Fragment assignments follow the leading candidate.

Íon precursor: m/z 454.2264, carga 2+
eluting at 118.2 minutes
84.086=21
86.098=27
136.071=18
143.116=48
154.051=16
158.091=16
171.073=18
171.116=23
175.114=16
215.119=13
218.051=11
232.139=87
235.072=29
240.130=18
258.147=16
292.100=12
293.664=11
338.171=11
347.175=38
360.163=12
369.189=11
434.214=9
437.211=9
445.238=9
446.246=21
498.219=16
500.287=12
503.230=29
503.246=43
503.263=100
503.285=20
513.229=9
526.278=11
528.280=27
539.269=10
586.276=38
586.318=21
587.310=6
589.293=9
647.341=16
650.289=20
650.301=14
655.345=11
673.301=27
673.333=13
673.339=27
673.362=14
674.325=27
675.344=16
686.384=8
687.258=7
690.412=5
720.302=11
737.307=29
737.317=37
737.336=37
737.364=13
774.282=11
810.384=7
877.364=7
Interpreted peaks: {"86.098": "imm(L/I)", "143.116": "a2", "158.091": "y1-NH3", "171.116": "b2", "175.114": "y1", "215.119": "y2-NH3", "232.139": "y2", "235.072": "internal-SM(+15.99)", "240.130": "b3-H2O", "258.147": "b3", "292.100": "internal-SM(+15.99)G", "347.175": "y3", "360.163": "y7-H2O^2", "446.246": "y4", "503.263": "y5", "650.289": "y6", "673.333": "y7-CH4SO", "720.302": "y7-NH3", "737.317": "y7"}
Possible sequences:
1) GLSM(+15.99)GVDGR 90%
Molecular formula: C35H62N12O14S
Calculated monoisotopic mass: 906.4229 Da
Cleavages seen: 7 of 8
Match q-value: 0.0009
Measured neutral mass: 906.438 Da
Order not fixed by the main ion series: G1-L2

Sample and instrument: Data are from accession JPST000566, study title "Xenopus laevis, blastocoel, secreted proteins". Source organism: Xenopus laevis. The proteins had been digested by trypsin.